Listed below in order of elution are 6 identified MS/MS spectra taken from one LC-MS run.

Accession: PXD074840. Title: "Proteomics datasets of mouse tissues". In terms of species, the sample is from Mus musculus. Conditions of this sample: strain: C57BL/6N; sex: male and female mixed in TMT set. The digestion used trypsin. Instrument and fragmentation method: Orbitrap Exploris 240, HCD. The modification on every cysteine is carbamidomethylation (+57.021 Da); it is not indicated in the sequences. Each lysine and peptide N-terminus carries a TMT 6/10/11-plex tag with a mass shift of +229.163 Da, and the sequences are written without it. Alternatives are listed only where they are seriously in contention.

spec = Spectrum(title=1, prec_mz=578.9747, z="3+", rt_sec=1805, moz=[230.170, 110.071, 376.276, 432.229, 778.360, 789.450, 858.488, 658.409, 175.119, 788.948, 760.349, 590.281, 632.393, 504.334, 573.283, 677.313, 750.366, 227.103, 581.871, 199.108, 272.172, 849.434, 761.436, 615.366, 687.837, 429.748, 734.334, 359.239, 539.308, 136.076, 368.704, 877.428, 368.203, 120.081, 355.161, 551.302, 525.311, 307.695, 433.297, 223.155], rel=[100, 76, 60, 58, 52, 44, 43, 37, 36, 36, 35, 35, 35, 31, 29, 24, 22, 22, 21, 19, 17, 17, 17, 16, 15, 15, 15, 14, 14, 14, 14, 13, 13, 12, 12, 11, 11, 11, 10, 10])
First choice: GMGDSTVPEQQK, 0.99
Share of listed intensity explained: 48%
Species: Mus musculus
Observed mass: 1733.902 Da
Fragment assignments: cleaved tag 230.170, internal-PEQ 355.161, y1+ 376.276, y5++ 429.748, y2+ 504.334, b4+ 590.281, y3-NH3+ 615.366, y3+ 632.393, b5+ 677.313, a6+ 750.366, b6-H2O+ 760.349, y4+ 761.436, b6+ 778.360, a7+ 849.434, y5+ 858.488, b7+ 877.428

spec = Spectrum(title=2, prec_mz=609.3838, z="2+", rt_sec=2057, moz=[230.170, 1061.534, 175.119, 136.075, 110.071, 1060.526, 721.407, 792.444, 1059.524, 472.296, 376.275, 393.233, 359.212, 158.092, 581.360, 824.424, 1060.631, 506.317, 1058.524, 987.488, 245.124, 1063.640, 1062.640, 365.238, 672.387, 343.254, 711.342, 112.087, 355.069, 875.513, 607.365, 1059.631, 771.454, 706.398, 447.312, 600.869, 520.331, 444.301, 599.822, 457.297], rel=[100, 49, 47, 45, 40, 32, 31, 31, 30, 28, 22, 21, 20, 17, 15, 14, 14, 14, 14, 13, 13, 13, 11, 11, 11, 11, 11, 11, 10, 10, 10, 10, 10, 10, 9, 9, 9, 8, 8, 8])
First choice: LNTNVAK, 0.90
Share of listed intensity explained: 24%
Observed mass: 1216.753 Da
Fragment assignments: cleaved tag 230.170, b1+ 343.254, y1+ 376.275, y2+ 447.312, b2+ 457.297, prec-NH3++ 600.869, b4+ 672.387, b5+ 771.454, y6+ 875.513

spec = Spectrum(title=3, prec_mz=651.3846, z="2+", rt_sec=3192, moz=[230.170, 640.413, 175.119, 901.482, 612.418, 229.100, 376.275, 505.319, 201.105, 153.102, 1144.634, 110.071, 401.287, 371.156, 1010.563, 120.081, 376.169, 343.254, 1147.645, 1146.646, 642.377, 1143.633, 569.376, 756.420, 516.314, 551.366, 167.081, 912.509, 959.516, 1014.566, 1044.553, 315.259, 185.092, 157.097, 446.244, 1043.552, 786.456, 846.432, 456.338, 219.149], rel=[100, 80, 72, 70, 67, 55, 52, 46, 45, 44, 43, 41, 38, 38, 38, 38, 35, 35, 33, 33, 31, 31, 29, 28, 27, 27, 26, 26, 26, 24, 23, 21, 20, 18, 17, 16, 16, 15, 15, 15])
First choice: ILSQDDLLR, 0.99
Share of listed intensity explained: 34%
Observed mass: 1300.755 Da
Fragment assignments: y1+ 175.119, cleaved tag 230.170, a1+ 315.259, b1+ 343.254, y3+ 401.287, b2+ 456.338, y4+ 516.314, prec-H2O++ 642.377, b5+ 786.456, y7+ 846.432, b6+ 901.482, y8+ 959.516, b7+ 1014.566

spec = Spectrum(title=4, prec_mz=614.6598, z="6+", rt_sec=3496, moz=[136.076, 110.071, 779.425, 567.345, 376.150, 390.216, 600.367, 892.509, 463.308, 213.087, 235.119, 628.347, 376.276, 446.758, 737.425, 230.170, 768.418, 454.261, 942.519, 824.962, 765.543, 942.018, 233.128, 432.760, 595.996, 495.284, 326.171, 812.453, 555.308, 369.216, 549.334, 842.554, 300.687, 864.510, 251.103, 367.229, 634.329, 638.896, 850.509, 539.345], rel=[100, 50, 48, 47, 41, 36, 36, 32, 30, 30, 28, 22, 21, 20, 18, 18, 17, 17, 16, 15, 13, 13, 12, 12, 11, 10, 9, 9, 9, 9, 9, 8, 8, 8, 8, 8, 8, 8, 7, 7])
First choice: HSLPDLPYDYGALEPHINAQIMQLHHSK, 0.99
Share of listed intensity explained: 92%
Species: Mus musculus
Observed mass: 3681.915 Da
Fragment assignments: imm(H) 110.071, imm(Y) 136.076, internal-PD 213.087, cleaved tag 230.170, internal-PH 235.119, y3++ 300.687, internal-LPD 326.171, b1+ 367.229, y4++ 369.216, internal-PYD 376.150, y1+ 376.276, b5++ 390.216, b6++ 446.758, b2+ 454.261, y2+ 463.308, b7++ 495.284, a3+ 539.345, b3-H2O+ 549.334, y7++ 555.308, b3+ 567.345, y13+++ 595.996, y3+ 600.367, y14+++ 628.347, b9++ 634.329, y4+ 737.425, y11++ 768.418, b5+ 779.425, y12++ 824.962, y5+ 850.509, a6+ 864.510, b6+ 892.509, y14++ 942.018, y14++ isotope 942.519

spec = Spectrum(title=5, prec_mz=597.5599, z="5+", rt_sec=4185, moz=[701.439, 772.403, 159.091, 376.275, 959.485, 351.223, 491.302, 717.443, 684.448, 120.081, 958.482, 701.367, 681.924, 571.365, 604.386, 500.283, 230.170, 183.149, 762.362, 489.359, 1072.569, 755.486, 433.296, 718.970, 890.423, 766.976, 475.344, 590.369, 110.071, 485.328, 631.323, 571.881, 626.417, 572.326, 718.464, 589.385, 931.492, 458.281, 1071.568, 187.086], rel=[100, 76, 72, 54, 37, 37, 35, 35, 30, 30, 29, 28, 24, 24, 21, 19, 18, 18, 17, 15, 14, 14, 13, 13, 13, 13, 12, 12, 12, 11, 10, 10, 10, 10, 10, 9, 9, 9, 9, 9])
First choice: GVAGALRPLLQGAVPAASEPPVLDVK, 0.90
Share of listed intensity explained: 19%
Species: Mus musculus
Observed mass: 2982.763 Da
Fragment assignments: cleaved tag 230.170, y1+ 376.275, y2+ 475.344, b10++ 589.385, y3+ 590.369, b12++ 681.924, b13++ 717.443, b14++ 766.976

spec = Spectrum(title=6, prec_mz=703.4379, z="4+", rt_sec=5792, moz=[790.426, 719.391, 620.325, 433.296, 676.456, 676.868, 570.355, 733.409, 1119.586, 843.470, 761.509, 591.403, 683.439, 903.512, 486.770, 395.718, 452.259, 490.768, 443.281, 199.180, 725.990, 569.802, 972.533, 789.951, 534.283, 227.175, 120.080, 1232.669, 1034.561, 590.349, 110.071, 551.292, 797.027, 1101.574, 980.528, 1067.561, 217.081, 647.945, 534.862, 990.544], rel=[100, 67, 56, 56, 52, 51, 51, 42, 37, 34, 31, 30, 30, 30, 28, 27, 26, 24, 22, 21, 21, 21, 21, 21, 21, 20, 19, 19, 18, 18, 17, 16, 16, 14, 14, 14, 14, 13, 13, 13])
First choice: LVKPTAIIGVAAIAGAFTEQILR, 0.90
Share of listed intensity explained: 19%
Species: Mus musculus
Observed mass: 2809.722 Da
Fragment assignments: imm(F) 120.080, b6++ 534.862, b7++ 591.403, b8++ 647.945, b9++ 676.456, b10++ 725.990, b11++ 761.509, b12++ 797.027, y9+ 1034.561
Another precursor seems to contribute: NVFEALSELIILTASHCLHGK/4 at m/z 703.40, with y2+ 433.296, b2+ 443.281, y3+ 570.355, b3+ 590.349, y4+ 683.439, b4+ 719.391, b5+ 790.426, y5+ 843.470, b6+ 903.512, y6+ 980.528, b7+ 990.544, y7+ 1067.561, b8+ 1119.586, b9+ 1232.669